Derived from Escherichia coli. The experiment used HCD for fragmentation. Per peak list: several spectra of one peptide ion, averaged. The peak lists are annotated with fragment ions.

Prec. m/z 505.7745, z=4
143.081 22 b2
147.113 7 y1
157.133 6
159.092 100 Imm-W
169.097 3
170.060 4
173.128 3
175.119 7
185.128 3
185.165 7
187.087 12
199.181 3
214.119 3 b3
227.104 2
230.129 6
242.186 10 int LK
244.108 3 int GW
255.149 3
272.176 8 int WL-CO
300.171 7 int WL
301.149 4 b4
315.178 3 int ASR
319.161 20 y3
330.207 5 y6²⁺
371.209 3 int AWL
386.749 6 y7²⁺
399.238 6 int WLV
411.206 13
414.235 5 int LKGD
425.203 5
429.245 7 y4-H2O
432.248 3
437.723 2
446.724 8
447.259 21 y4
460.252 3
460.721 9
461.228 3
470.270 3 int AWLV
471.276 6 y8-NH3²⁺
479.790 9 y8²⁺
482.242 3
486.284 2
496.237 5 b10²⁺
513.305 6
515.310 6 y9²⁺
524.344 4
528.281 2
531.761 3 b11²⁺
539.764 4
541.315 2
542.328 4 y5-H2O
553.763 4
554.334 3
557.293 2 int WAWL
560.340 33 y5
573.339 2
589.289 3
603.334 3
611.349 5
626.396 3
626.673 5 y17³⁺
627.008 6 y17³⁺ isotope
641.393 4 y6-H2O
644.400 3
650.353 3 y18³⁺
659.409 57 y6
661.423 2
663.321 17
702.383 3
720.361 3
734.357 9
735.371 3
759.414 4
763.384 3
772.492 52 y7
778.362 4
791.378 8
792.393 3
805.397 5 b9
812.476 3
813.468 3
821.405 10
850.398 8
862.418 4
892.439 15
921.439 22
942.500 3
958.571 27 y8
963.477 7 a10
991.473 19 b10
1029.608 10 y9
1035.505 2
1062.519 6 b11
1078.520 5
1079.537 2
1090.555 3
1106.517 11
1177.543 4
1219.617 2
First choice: AAASRFGSGWAWLVLKGDK (confidence 99%)
Molecular formula: C94H142N26O24; Monoisotopic mass: 2019.0690 Da; Matched intensity: 62%; Bond coverage: 13 of 18; Source protein: Superoxide dismutase [Mn] (sodA, P00448); Position in protein: 120-138; Organism: Escherichia coli; Order taken from the database: R5-G9, G17-D18